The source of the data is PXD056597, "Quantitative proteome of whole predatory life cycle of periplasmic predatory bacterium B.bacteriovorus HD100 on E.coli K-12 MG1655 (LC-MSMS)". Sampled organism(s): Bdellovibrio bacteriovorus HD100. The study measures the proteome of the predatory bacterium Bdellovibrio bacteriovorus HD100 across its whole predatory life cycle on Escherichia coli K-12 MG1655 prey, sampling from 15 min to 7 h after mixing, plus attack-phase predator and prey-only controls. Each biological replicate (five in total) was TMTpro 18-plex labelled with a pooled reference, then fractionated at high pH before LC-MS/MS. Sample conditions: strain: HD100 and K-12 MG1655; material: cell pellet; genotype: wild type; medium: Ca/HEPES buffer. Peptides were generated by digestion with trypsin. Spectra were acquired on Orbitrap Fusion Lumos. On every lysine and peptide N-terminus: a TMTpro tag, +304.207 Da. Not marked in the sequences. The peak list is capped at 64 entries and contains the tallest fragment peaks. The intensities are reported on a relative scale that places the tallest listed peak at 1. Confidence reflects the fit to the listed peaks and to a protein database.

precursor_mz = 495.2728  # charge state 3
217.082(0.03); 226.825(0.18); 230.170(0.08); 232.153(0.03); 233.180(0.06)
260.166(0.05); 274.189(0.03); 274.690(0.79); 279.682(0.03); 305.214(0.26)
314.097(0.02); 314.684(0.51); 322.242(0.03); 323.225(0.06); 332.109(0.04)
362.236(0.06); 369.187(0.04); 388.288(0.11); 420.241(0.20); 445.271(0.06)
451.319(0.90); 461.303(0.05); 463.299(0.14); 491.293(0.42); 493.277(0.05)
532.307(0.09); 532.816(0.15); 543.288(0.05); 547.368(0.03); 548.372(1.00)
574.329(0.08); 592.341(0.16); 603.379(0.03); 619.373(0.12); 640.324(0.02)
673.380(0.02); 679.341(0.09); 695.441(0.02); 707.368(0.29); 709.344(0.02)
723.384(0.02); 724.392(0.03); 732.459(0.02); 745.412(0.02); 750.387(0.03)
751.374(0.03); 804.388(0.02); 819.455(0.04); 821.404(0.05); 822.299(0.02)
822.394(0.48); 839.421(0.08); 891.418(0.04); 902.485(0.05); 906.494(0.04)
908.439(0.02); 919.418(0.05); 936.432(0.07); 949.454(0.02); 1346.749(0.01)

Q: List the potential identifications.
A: WTDDNPK
ID confidence: confident

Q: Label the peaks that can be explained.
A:
  217.082 int. TD
  274.690 y2(2+)
  305.214 tag ion
  314.097 int. TDD-H2O
  332.109 int. TDD
  451.319 y1
  463.299 a1
  491.293 b1
  548.372 y2
  574.329 b2-H2O
  592.341 b2
  707.368 b3
  804.388 b4-H2O
  822.394 b4
  908.439 a5
  919.418 b5-NH3
  936.432 b5

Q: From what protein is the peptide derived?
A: MotA/TolQ/ExbB proton channel domain-containing protein (Bd1168, Q6MNS0), residues 127 to 133.